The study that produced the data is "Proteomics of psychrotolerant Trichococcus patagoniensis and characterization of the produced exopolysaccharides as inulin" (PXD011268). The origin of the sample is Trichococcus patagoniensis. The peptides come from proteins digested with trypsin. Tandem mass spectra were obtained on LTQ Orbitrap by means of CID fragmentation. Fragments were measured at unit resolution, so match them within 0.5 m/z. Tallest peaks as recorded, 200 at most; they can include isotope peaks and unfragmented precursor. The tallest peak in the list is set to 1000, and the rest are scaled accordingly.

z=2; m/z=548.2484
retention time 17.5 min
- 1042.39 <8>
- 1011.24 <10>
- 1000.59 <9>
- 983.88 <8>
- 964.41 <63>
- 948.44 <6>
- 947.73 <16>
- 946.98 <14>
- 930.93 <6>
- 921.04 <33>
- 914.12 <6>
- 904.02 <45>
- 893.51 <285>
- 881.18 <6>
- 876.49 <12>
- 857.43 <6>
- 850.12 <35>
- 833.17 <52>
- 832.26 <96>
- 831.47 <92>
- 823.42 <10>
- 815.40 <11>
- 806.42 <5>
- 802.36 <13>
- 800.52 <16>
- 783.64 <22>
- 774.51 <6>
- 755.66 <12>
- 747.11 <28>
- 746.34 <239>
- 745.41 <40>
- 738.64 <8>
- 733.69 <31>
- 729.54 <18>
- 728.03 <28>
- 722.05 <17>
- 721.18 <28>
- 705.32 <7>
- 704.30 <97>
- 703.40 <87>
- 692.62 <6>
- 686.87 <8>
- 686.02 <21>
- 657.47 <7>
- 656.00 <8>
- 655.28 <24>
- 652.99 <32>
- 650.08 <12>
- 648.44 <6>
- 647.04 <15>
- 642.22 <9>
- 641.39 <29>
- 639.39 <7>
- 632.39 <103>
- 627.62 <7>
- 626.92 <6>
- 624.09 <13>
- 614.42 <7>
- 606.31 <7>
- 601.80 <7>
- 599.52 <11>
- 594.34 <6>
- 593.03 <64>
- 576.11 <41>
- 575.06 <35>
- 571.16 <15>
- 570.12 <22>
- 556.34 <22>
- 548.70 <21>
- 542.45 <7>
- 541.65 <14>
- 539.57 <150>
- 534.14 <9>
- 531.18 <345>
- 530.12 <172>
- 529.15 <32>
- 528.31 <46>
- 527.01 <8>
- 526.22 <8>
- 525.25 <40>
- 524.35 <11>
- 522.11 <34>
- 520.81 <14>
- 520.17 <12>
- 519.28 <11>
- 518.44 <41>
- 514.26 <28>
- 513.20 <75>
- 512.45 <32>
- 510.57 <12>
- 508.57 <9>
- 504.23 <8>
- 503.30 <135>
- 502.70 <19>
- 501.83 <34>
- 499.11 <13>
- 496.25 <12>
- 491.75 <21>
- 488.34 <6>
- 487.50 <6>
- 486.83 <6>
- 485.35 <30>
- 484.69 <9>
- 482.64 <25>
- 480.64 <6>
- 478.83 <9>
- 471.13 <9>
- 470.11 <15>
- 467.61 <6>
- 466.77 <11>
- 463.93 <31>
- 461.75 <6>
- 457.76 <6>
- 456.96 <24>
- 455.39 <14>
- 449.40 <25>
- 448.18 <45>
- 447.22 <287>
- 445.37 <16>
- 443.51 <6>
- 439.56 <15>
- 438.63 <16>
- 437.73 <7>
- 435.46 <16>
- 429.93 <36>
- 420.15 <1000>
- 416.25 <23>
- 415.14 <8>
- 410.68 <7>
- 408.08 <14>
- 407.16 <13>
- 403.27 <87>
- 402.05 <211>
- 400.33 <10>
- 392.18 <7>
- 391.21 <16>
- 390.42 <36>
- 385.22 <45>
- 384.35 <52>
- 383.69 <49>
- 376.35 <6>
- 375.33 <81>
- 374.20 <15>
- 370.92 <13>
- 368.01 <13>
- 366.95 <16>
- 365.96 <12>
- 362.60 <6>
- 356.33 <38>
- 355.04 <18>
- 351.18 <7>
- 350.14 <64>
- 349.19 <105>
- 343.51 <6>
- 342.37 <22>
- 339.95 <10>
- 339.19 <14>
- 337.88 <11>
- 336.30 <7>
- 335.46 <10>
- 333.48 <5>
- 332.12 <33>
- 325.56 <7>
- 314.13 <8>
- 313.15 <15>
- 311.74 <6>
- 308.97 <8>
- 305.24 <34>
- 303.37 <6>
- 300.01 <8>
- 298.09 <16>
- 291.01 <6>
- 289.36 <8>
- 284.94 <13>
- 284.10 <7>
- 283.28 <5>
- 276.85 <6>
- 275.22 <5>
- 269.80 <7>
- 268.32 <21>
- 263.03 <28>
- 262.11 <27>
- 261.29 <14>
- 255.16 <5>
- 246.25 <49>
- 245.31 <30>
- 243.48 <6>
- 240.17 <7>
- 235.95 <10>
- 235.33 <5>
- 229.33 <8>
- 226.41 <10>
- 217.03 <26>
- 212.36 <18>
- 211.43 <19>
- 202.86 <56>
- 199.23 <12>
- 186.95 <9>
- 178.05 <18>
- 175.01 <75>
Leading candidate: MAFNEQEAR
Probability: 99%
Error: +0.7 ppm | Explained intensity: 26% | Cleavages seen: 7 of 8 | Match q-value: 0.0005 | Source protein: Pyruvate carboxylase (C8U37_10548, A0A2T5IMW3) | Position in protein: 170-178 | Organism: Trichococcus patagoniensis | Measured neutral mass: 1094.482 Da | Order taken from the database: A8-R9
Peak annotations: 447.22 b4-NH3 or y7++, 893.51 y7, 746.34 y6, 539.57 precursor-H2O++, 503.30 y4, 632.39 y5, 704.30 b6-NH3, 832.26 b7-H2O, 703.40 b6-H2O, 375.33 y3, 964.41 y8, 246.25 y2, 576.11 b5-NH3, 332.12 b3-H2O, 721.18 b6, 722.05 b6 iso1, 504.23 y4 iso1, 705.32 b6-NH3 iso1, 376.35 y3 iso1